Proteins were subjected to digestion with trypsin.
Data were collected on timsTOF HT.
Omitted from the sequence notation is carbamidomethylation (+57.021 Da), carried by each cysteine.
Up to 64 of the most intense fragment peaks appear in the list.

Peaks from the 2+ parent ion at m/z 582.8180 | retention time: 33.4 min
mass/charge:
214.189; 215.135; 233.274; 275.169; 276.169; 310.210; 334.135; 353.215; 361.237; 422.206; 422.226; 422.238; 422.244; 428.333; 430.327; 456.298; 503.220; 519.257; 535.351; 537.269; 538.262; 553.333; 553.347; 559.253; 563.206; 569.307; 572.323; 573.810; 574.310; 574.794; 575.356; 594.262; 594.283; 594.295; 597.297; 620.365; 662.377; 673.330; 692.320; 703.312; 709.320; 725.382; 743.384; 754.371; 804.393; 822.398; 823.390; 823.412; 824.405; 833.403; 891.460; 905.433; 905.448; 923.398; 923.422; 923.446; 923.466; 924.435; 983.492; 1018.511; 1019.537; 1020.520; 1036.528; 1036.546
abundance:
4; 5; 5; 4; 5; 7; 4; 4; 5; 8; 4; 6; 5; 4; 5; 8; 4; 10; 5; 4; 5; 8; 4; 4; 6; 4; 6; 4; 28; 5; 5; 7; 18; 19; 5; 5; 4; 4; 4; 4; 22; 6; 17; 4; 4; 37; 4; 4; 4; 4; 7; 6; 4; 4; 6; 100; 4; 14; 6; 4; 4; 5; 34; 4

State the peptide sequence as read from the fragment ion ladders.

Taking the precursor at m/z 582.8180 with its charge of 2+, we get a neutral mass of 1163.621 Da.

The y ladder begins at 19.018 (water plus a proton) and is read from the C-terminus:
y ion 275.169: +256.151 = a gap consistent with K + Q
y ion 422.238: +147.069 = F
y ion 537.269: +115.031 = D
y ion 594.283: +57.014 = G
y ion 709.320: +115.037 = D
y ion 822.398: +113.078 = L/I
y ion 923.446: +101.048 = T
y ion 1036.528: +113.082 = L/I
Taking the last y ion from MH+ leaves 128.10 = K

The b ions, taken from the N-terminus, build up from a proton (1.007):
b ion 743.384: +742.377 = residues left unassigned
b ion 1018.511: +275.127 = a gap consistent with F + Q, or K + M(+15.99)
From: last b ion; to: whole peptide (MH+ - H2O); difference: 128.11 = K

Between the cleavages of b 1018.511 and y 275.169, by the precursor mass: 128.04 = a gap consistent with Q, or A + G

What the steps support is KLTLDGDF[gap 128.04]K; they leave the rest open. L is written for L/I.

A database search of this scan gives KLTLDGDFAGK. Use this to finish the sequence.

AG accounts for the 128.04 gap (calc. 128.059).
The peptide's calculated mass is 1163.619 Da.

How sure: 99%
Labelled peaks:
y3 +AGK 275.169
y4 +F 422.238
y5 +D 537.269
y6 +G 594.283
y7 +D 709.320
y8 +L 822.398
y9 +T 923.446
y10 +L 1036.528
b7 743.384
b10 +FAG 1018.511
y5-18 519.257
y8-18 804.393
y9-18 905.433
b5-18 553.333
b7-18 725.382
a2 214.189
precursor-18(2+) 573.810
precursor-17(2+) 574.310